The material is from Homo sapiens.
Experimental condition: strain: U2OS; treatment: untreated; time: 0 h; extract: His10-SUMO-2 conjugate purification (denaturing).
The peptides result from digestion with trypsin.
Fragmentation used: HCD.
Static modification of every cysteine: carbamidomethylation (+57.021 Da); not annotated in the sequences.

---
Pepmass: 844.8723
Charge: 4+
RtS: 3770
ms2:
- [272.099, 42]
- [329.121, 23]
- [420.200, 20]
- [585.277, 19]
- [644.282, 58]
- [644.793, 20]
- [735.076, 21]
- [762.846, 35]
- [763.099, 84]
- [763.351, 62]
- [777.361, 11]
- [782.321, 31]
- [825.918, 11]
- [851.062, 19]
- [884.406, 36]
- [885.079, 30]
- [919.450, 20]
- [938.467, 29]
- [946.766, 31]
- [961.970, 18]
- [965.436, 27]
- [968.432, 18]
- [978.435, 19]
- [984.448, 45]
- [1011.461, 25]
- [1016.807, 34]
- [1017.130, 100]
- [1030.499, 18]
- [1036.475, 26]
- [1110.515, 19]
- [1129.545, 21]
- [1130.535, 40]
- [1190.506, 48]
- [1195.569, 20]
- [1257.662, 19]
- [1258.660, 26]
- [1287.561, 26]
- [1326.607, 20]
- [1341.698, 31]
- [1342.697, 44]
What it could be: {"(+43.01)-GGGGGPGGWTCGLCHSWFPERDEYVAHMKK": "strong"}
Mods: carbamylation on the N-terminus
Chemical formula: C147H210N44O43S3
Monoisotopic mass: 3375.4761 Da
Protein: Zinc finger protein 687 (ZNF687, Q8N1G0)
Protein positions: 955-984
Precursor neutral mass: 3375.460 Da
Identified fragments: 272.099: b4 | 329.121: b5 | 884.406: y21³⁺ | 961.970: y15²⁺ | 965.436: y23³⁺ | 984.448: y24³⁺ | 1016.807: y25³⁺ | 1030.499: y16²⁺ | 1110.515: y17²⁺ | 1195.569: y19²⁺